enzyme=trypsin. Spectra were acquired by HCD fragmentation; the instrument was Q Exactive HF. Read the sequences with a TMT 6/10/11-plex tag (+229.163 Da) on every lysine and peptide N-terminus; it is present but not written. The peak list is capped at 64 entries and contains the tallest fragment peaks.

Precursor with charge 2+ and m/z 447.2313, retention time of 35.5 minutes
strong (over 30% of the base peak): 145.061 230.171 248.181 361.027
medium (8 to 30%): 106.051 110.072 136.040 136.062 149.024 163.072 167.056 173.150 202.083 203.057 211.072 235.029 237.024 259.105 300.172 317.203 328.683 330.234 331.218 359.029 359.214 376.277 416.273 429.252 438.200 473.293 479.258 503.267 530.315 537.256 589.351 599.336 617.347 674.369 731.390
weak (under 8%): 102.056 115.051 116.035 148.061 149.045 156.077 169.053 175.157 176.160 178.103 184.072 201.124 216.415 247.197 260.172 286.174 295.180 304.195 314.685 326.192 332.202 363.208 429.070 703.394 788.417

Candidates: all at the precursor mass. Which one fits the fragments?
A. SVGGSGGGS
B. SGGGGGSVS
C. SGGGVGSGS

A, that is, SVGGSGGGS. The matched b and y ions number 10 for A, 3 for B and 5 for C.

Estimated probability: 0.99
Explained peaks:
106.051  y1
163.072  y2
317.203  b1
416.273  b2
473.293  b3
530.315  b4
617.347  b5
674.369  b6
731.390  b7
788.417  b8
145.061  y2-18
202.083  y3-18
259.105  y4-18
599.336  b5-18
589.351  a5
703.394  a7
230.171  tag ion